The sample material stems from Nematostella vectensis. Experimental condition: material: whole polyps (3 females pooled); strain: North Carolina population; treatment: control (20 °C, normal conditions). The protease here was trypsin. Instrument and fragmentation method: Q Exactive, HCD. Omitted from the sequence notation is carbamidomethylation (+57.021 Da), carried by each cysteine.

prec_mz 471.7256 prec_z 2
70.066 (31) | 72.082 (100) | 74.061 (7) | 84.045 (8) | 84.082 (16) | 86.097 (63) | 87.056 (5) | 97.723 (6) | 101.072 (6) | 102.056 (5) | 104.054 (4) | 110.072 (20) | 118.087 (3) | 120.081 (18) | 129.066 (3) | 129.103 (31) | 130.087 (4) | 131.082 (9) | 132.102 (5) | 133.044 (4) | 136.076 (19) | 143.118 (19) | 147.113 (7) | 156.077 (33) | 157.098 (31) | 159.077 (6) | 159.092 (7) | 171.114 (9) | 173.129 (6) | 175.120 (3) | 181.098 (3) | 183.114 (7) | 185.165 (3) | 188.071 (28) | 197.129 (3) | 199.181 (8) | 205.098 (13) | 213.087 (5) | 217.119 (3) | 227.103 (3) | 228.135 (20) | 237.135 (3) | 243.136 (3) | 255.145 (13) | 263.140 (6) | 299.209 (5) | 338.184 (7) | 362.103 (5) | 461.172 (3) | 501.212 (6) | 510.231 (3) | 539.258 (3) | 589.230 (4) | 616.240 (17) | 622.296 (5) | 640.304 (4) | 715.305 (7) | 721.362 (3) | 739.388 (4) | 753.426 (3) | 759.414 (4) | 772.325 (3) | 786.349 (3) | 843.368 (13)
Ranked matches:
* VAFDGDYR | 90%
Mods: none
Formula: C42H59N11O14
Precursor mass error: +13.1 ppm
Explained intensity: 27%
Protein: CTHRC1 C-terminal domain-containing protein (NEMVEDRAFT_v1g197953, A7RJB4)
Position in protein: 107-114
Stretches of unproven order: F3-D4, G5-D6
Matched peaks: 175.120 [y1] | 338.184 [y2] | 510.231 [y4] | 772.325 [y6] | 843.368 [y7] | 171.114 [b2] | 143.118 [a2] | 72.082 [immonium V] | 120.081 [immonium F] | 136.076 [immonium Y]